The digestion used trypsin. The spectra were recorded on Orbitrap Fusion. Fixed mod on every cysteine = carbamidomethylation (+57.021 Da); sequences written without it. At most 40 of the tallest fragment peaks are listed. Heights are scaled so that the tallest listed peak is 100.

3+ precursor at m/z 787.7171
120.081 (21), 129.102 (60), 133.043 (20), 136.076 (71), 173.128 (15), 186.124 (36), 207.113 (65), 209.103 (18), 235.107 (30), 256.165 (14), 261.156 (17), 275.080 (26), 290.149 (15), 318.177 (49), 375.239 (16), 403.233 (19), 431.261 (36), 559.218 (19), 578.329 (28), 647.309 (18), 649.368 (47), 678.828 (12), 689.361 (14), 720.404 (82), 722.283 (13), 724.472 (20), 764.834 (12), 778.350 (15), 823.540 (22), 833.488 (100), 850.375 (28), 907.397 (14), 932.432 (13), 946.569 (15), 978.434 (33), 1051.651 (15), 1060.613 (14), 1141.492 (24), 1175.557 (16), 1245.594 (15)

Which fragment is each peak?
{"F immonium": 120.081, "y1-H2O": 129.102, "C(cam) immonium": 133.043, "Y immonium": 136.076, "int. GK": 186.124, "a2": 207.113, "b2": 235.107, "int. IAA": 256.165, "y2": 261.156, "int. CN": 275.080, "int. AAF": 290.149, "y3": 318.177, "int. IAAF": 403.233, "y4": 431.261, "int. PTACE": 559.218, "y5": 578.329, "y6": 649.368, "b7": 689.361, "y7": 720.404, "int. PTACEY": 722.283, "b13^2+": 764.834, "y8": 833.488, "y9": 946.569, "b9": 978.434, "y10": 1060.613, "b10": 1141.492}

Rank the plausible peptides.
1. AYGKPTACEYCNIIAAFIGNK (0.99)